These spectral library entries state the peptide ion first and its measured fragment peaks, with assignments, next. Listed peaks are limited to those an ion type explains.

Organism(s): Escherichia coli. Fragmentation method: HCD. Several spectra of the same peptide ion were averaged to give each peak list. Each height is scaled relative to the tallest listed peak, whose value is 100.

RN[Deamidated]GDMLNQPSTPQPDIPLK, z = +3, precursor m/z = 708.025
147.113 23 y1
167.081 15 PS-H2O internal
185.092 9 PS internal
213.087 11 PD internal
228.134 15 LN internal
243.109 21 NQ internal
272.135 41 b2
344.658 9 b6²⁺
357.250 74 y3
401.679 17 b7²⁺
438.199 12 PQPD internal
444.183 31 b4
454.268 21 y8²⁺
465.709 24 b8²⁺
470.334 28 y4
495.784 9 y9-H2O²⁺
575.224 97 b5
596.832 12 y11²⁺
660.313 19 a6
682.414 76 y6
688.308 92 b6
802.351 65 b7
902.415 31 a8
907.525 100 y8
913.383 12 b8-NH3
930.409 92 b8
1008.573 18 y9
1095.606 16 y10
1192.658 77 y11
1215.539 16 b11
Confidence: almost certain, 99%